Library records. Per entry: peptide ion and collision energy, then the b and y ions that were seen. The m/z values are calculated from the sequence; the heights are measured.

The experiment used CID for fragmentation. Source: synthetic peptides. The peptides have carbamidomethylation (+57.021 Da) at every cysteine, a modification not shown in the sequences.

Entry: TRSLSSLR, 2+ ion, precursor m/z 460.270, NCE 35
175.119: 380 "y1"
258.156: 145 "b2"
273.156: 6 "b5²⁺"
288.179: 60 "y5²⁺"
288.203: 60 "y2"
345.188: 59 "b3"
373.214: 10 "b7²⁺"
375.235: 81 "y3"
409.746: 157 "y7²⁺"
462.267: 20 "y4"
545.304: 86 "b5"
575.351: 237 "y5"
632.336: 293 "b6"
662.383: 999 "y6"
745.420: 529 "b7"
818.484: 1 "y7"

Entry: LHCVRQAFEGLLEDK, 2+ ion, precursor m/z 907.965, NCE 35
262.140: 35 "y2"
391.182: 55 "y3"
402.211: 7 "y7²⁺"
411.181: 55 "b3"
433.227: 5 "b7²⁺"
504.266: 128 "y4"
506.761: 26 "b8²⁺"
510.249: 32 "b4"
511.264: 12 "y9²⁺"
571.282: 41 "b9²⁺"
575.293: 29 "y10²⁺"
599.793: 290 "b10²⁺"
617.350: 26 "y5"
653.344: 10 "y11²⁺"
656.335: 436 "b11²⁺"
666.350: 83 "b5"
674.372: 306 "y6"
702.878: 27 "y12²⁺"
712.877: 315 "b12²⁺"
777.398: 352 "b13²⁺"
782.893: 314 "y13²⁺"
794.409: 128 "b6"
803.415: 564 "y7"
834.912: 736 "b14²⁺"
851.422: 999 "y14²⁺"
865.446: 192 "b7"
950.483: 100 "y8"
1012.515: 192 "b8"
1021.520: 48 "y9"
1141.557: 427 "b9"
1149.579: 30 "y10"
1198.579: 79 "b10"
1305.680: 47 "y11"
1311.663: 204 "b11"
1404.748: 35 "y12"
1424.747: 167 "b12"
1553.789: 150 "b13"
1564.779: 58 "y13"
1668.816: 45 "b14"

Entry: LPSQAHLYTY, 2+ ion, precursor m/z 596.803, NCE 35
182.081: 212 "y1"
211.144: 36 "b2"
283.129: 480 "y2"
298.176: 16 "b3"
317.669: 27 "b6²⁺"
374.211: 28 "b7²⁺"
384.190: 22 "y6²⁺"
426.235: 54 "b4"
446.192: 162 "y3"
448.219: 5 "y7²⁺"
455.743: 241 "b8²⁺"
497.272: 999 "b5"
506.267: 865 "b9²⁺"
540.261: 543 "y9²⁺"
559.276: 55 "y4"
634.331: 225 "b6"
696.335: 92 "y5"
747.415: 388 "b7"
767.372: 77 "y6"
895.431: 31 "y7"
910.478: 806 "b8"
982.463: 172 "y8"
1011.526: 394 "b9"
1079.516: 51 "y9"

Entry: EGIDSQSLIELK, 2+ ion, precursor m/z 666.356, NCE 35
187.071: 2 "b2"
260.197: 294 "y2"
300.155: 76 "b3"
389.239: 999 "y3"
415.182: 81 "b4"
459.269: 9 "y8²⁺"
502.214: 791 "b5"
502.324: 791 "y4"
516.782: 40 "y9²⁺"
573.324: 117 "y10²⁺"
601.835: 31 "y11²⁺"
615.408: 288 "y5"
630.273: 90 "b6"
702.440: 852 "y6"
717.305: 26 "b7"
830.389: 494 "b8"
830.498: 494 "y7"
917.530: 564 "y8"
943.473: 249 "b9"
1032.557: 703 "y9"
1072.516: 147 "b10"
1145.641: 35 "y10"
1185.600: 117 "b11"
1202.663: 4 "y11"

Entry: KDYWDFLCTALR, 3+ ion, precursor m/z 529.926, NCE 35
175.119: 36 "y1"
180.124: 1 "y3²⁺"
204.100: 1 "b3²⁺"
230.648: 52 "y4²⁺"
244.129: 12 "b2"
288.203: 161 "y2"
297.140: 4 "b4²⁺"
310.663: 454 "y5²⁺"
354.653: 12 "b5²⁺"
359.240: 231 "y3"
407.193: 25 "b3"
428.187: 156 "b6²⁺"
460.288: 599 "y4"
484.729: 516 "b7²⁺"
498.253: 65 "y8²⁺"
564.745: 341 "b8²⁺"
591.292: 27 "y9²⁺"
593.272: 54 "b4"
615.268: 223 "b9²⁺"
620.318: 999 "y5"
650.787: 180 "b10²⁺"
672.824: 15 "y10²⁺"
707.329: 100 "b11²⁺"
708.299: 239 "b5"
730.337: 21 "y11²⁺"
733.403: 133 "y6"
855.367: 608 "b6"
880.471: 10 "y7"
968.451: 197 "b7"
995.498: 1 "y8"
1128.482: 21 "b8"
1229.530: 1 "b9"
1300.567: 2 "b10"

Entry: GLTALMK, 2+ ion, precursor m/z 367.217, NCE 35
147.113: 34 "y1"
171.113: 284 "b2"
272.160: 60 "b3"
278.153: 32 "y2"
282.165: 24 "y5²⁺"
338.707: 8 "y6²⁺"
343.198: 25 "b4"
391.237: 44 "y3"
456.282: 26 "b5"
462.274: 84 "y4"
563.322: 999 "y5"
587.322: 63 "b6"

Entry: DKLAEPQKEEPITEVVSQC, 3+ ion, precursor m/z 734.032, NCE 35
244.129: 2 "b2"
279.150: 1 "b5²⁺"
307.107: 23 "y2"
327.676: 1 "b6²⁺"
357.213: 3 "b3"
394.139: 123 "y3"
428.250: 12 "b4"
493.208: 40 "y4"
520.275: 10 "b9²⁺"
557.293: 38 "b5"
584.796: 59 "b10²⁺"
592.276: 23 "y5"
633.322: 8 "b11²⁺"
654.346: 1 "b6"
689.864: 88 "b12²⁺"
709.845: 6 "y12²⁺"
721.319: 13 "y6"
740.388: 6 "b13²⁺"
773.875: 8 "y13²⁺"
782.404: 20 "b7"
804.909: 98 "b14²⁺"
822.366: 66 "y7"
822.401: 66 "y14²⁺"
854.444: 232 "b15²⁺"
886.922: 24 "y15²⁺"
903.978: 999 "b16²⁺"
922.441: 6 "y16²⁺"
935.450: 76 "y8"
947.494: 294 "b17²⁺"
978.983: 8 "y17²⁺"
1011.523: 887 "b18²⁺"
1032.503: 27 "y9"
1161.546: 4 "y10"
1168.584: 4 "b10"
1290.588: 21 "y11"
1378.721: 1 "b12"
1546.742: 1 "y13"

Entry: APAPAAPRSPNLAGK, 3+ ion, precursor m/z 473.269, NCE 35
147.113: 1 "y1"
169.097: 96 "b2"
204.134: 5 "y2"
240.134: 100 "b3"
275.171: 2 "y3"
300.179: 1 "y6²⁺"
337.187: 5 "b4"
366.711: 2 "b8²⁺"
388.255: 5 "y4"
408.224: 7 "b5"
410.227: 2 "b9²⁺"
479.261: 3 "b6"
502.298: 1 "y5"
505.791: 22 "y10²⁺"
515.775: 3 "b11²⁺"
541.309: 44 "y11²⁺"
572.317: 9 "b12²⁺"
576.314: 1 "b7"
589.836: 739 "y12²⁺"
599.351: 4 "y6"
607.836: 2 "b13²⁺"
625.354: 999 "y13²⁺"
636.346: 10 "b14²⁺"
673.881: 151 "y14²⁺"
686.383: 4 "y7"
732.415: 1 "b8"
819.447: 1 "b9"
842.484: 1 "y8"
916.500: 1 "b10"
939.537: 2 "y9"
1010.574: 1 "y10"
1081.611: 1 "y11"
1143.627: 1 "b12"

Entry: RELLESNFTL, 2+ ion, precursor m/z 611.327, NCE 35
233.150: 152 "y2"
286.151: 10 "b2"
321.184: 1 "b5²⁺"
380.218: 38 "y3"
399.235: 41 "b3"
421.722: 8 "b7²⁺"
494.261: 22 "y4"
495.256: 211 "b8²⁺"
512.319: 102 "b4"
545.780: 999 "b9²⁺"
581.293: 134 "y5"
641.362: 221 "b5"
710.336: 64 "y6"
728.394: 48 "b6"
823.420: 26 "y7"
842.437: 116 "b7"
936.504: 14 "y8"
989.505: 423 "b8"
1090.553: 65 "b9"

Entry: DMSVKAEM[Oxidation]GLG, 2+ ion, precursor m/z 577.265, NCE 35
189.123: 17 "y2"
246.145: 43 "y3"
247.075: 64 "b2"
281.139: 5 "b5²⁺"
334.107: 47 "b3"
361.181: 31 "y7²⁺"
381.179: 23 "b7²⁺"
393.180: 59 "y4"
433.175: 63 "b4"
454.231: 79 "y9²⁺"
454.696: 79 "b8²⁺"
483.207: 107 "b9²⁺"
519.752: 234 "y10²⁺"
522.223: 116 "y5"
539.749: 999 "b10²⁺"
561.270: 118 "b5"
593.260: 51 "y6"
632.307: 28 "b6"
721.355: 193 "y7"
761.350: 67 "b7"
820.423: 72 "y8"
907.455: 166 "y9"
908.385: 176 "b8"
965.407: 160 "b9"
1038.496: 2 "y10"
1078.491: 1 "b10"

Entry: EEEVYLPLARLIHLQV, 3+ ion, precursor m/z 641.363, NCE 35
246.145: 9 "y2"
259.092: 10 "b2"
359.229: 18 "y3"
388.135: 10 "b3"
475.301: 8 "y8²⁺"
487.203: 23 "b4"
496.288: 63 "y4"
531.843: 8 "y9²⁺"
580.369: 350 "y10²⁺"
600.817: 1 "b10²⁺"
609.372: 9 "y5"
650.267: 2 "b5"
657.359: 2 "b11²⁺"
718.443: 999 "y12²⁺"
722.456: 7 "y6"
763.351: 3 "b6"
767.977: 280 "y13²⁺"
782.430: 2 "b13²⁺"
832.498: 198 "y14²⁺"
838.972: 6 "b14²⁺"
860.404: 1 "b7"
878.557: 3 "y7"
897.020: 2 "y15²⁺"
903.001: 2 "b15²⁺"
949.594: 5 "y8"
1062.678: 5 "y9"
1159.731: 2 "y10"
1313.710: 1 "b11"

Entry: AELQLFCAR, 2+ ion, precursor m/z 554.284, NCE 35
175.119: 73 "y1"
201.087: 255 "b2"
246.156: 142 "y2"
277.131: 3 "y4²⁺"
314.171: 353 "b3"
397.703: 81 "y6²⁺"
406.187: 601 "y3"
442.230: 263 "b4"
454.245: 999 "y7²⁺"
518.766: 64 "y8²⁺"
666.339: 865 "y5"
702.382: 354 "b6"
794.398: 628 "y6"
862.413: 114 "b7"
907.482: 356 "y7"
933.450: 119 "b8"
1036.524: 3 "y8"

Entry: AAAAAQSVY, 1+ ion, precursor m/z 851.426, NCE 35
281.150: 2 "y2"
285.156: 22 "b4"
356.193: 54 "b5"
368.182: 23 "y3"
484.251: 151 "b6"
496.240: 78 "y4"
567.277: 37 "y5"
571.283: 151 "b7"
638.314: 19 "y6"
670.352: 999 "b8"
709.352: 45 "y7"
780.389: 4 "y8"

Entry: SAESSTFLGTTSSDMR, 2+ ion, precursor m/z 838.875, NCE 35
288.119: 13 "b3"
306.159: 106 "y2"
375.151: 21 "b4"
421.186: 35 "y3"
462.183: 11 "b5"
484.229: 1 "y9²⁺"
508.218: 106 "y4"
557.763: 2 "y10²⁺"
563.231: 28 "b6"
595.250: 195 "y5"
608.287: 3 "y11²⁺"
651.803: 4 "y12²⁺"
695.319: 27 "y13²⁺"
696.298: 227 "y6"
710.299: 88 "b7"
759.841: 84 "y14²⁺"
795.359: 26 "y15²⁺"
797.346: 238 "y7"
823.383: 233 "b8"
854.367: 999 "y8"
880.405: 56 "b9"
967.451: 499 "y9"
981.452: 70 "b10"
1082.500: 46 "b11"
1114.520: 251 "y10"
1169.532: 38 "b12"
1215.567: 127 "y11"
1256.564: 17 "b13"
1302.599: 63 "y12"
1371.591: 63 "b14"
1389.631: 54 "y13"
1502.631: 26 "b15"
1518.674: 4 "y14"